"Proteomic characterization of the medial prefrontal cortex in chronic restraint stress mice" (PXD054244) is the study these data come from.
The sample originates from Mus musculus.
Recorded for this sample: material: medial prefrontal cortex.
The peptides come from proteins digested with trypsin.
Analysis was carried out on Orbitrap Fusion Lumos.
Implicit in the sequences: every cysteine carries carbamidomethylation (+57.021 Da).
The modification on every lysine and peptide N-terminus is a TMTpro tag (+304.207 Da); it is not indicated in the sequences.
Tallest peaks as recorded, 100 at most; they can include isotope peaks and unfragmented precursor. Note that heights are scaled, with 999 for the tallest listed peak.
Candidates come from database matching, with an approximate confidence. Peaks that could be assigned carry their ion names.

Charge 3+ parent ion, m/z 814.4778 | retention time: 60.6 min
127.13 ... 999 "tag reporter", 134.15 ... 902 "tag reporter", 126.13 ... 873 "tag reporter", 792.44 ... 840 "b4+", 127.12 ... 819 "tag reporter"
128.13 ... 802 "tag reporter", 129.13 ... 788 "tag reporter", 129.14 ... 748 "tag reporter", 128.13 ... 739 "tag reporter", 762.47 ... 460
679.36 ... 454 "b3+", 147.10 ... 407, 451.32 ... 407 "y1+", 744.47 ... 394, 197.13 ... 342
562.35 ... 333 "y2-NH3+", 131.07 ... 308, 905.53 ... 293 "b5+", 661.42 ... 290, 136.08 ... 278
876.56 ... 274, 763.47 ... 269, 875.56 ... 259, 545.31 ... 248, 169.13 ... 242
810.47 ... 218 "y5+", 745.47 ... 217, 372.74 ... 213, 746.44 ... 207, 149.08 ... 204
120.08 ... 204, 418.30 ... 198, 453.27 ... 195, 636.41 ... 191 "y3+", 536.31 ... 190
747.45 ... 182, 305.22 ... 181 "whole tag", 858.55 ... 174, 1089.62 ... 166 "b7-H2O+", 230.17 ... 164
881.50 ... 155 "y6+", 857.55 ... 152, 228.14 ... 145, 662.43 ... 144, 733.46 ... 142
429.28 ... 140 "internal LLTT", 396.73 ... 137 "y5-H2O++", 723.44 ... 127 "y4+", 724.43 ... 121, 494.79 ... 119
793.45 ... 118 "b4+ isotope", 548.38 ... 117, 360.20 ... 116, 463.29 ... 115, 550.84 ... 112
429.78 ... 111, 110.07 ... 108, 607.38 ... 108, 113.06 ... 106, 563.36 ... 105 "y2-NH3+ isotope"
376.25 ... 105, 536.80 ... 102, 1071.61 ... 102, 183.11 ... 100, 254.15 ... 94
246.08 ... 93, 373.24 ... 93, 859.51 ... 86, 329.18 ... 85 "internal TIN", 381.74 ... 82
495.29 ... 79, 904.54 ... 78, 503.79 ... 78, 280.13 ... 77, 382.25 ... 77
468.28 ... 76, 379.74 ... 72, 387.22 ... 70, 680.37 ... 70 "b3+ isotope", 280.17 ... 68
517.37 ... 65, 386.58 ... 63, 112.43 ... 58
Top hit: GWMLLTTINLLASSGQK
P(correct): 99%
Modifications: only the fixed ones | Calculated monoisotopic mass: 2440.4009 Da | Explained intensity: 53% | Bond coverage: 8 of 16 | Source protein: WD repeat and FYVE domain-containing protein 3 (Wdfy3, Q6VNB8) | Position in protein: 123-139 | Species: Mus musculus | Measured neutral mass: 2440.412 Da | Residues the ladder does not order: G1-M3, T6-L11, G15-Q16